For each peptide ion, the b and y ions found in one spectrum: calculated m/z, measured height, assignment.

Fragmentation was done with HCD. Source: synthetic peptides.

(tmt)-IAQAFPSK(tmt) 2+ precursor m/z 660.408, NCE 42
343.254 490 b1
376.276 380 y1
414.291 380 b2
463.308 100 y2
542.350 599 b3
560.361 999 y3
613.387 470 b4
707.429 240 y4
760.456 220 b5
778.466 110 y5
906.525 30 y6
977.562 100 y7

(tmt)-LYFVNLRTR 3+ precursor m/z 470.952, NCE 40
175.119 300 y1
273.180 40 y4 2+
276.167 180 y2
330.201 30 y5 2+
343.254 579 b1
379.735 40 y6 2+
432.268 30 y3
453.269 80 y7 2+
506.318 999 b2
534.801 210 y8 2+
545.352 30 y4
568.345 30 b7 2+
653.386 519 b3
659.395 70 y5
752.454 100 b4
758.463 60 y6
866.497 70 b5
905.532 60 y7
979.581 20 b6
1068.595 40 y8

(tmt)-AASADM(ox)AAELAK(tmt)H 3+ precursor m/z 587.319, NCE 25
156.077 999 y1
257.171 143 y2 2+
292.690 274 y3 2+
301.207 48 b1
349.232 523 y4 2+
372.244 48 b2
413.753 226 y5 2+
449.271 202 y6 2+
459.276 36 b3
484.790 107 y7 2+
513.335 666 y2
530.314 59 b4
558.308 274 y8 2+
584.372 773 y3
615.821 12 y9 2+
645.341 333 b5
697.456 285 y4
792.376 119 b6
802.940 916 b12 2+
826.498 238 y5
863.413 143 b7
897.536 83 y6
934.450 71 b8
968.573 24 y7
1063.493 178 b9
1176.577 36 b10
1247.614 12 b11

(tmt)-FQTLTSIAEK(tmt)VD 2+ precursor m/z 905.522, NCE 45
377.239 999 b1
505.297 879 b2
590.371 240 y3
606.345 639 b3
719.429 480 b4
790.451 170 y5
820.477 260 b5
903.535 30 y6
907.509 220 b6
990.567 60 y7
1020.593 70 b7
1091.630 100 b8
1220.672 30 b9

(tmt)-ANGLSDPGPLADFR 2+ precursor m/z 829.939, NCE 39
175.119 150 y1
301.207 120 b1
322.187 899 y2
415.250 100 b2
437.214 20 y3
472.272 110 b3
508.251 10 y4
585.356 110 b4
672.388 60 b5
718.388 30 y6
787.415 669 b6
872.462 999 y8
941.489 90 b8
1337.690 40 b12
1358.670 20 y13

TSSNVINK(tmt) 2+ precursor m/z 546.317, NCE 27
189.087 60 b2
376.276 160 y1
390.162 90 b4
452.277 40 y6 2+
489.230 340 b5
490.319 739 y2
602.314 60 b6
603.403 999 y3
702.471 130 y4
816.514 50 y5
903.546 30 y6

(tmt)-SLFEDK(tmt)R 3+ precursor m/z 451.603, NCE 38
175.119 130 y1
266.692 999 y2 2+
317.202 90 b1
324.206 60 y3 2+
430.286 140 b2
462.261 10 y5 2+
518.803 20 y6 2+
532.377 10 y2
577.355 60 b3
589.845 40 b6 2+
706.397 30 b4
821.424 120 b5